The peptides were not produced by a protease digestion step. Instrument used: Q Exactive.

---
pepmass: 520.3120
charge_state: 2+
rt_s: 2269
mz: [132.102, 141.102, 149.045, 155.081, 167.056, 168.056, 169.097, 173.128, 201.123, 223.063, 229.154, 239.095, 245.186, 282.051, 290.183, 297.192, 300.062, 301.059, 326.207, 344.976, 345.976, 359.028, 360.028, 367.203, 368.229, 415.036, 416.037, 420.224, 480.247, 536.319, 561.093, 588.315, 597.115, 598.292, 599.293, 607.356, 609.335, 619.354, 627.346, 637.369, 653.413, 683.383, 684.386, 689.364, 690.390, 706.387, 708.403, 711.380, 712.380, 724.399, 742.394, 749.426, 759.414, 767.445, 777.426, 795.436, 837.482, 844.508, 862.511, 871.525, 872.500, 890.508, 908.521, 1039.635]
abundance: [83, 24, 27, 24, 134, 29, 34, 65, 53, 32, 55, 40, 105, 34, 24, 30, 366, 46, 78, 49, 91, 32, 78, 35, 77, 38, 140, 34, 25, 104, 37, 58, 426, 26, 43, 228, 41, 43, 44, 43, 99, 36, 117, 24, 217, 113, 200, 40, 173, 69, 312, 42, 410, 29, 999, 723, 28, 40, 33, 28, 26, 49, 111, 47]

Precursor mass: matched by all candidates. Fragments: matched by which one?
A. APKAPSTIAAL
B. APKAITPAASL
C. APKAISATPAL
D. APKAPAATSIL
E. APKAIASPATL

Answer: D

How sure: confident, 99%
Peak identities: y1 132.102, a2 141.102, b2 169.097, int. SI-CO 173.128, int. SI 201.123, y2 245.186, b3 297.192, b4 368.229, b6 536.319, b7 607.356, b8-H2O 690.390, b8 708.403, a9 767.445, b9-H2O 777.426, b9 795.436, y9 871.525, b10-H2O 890.508, b10 908.521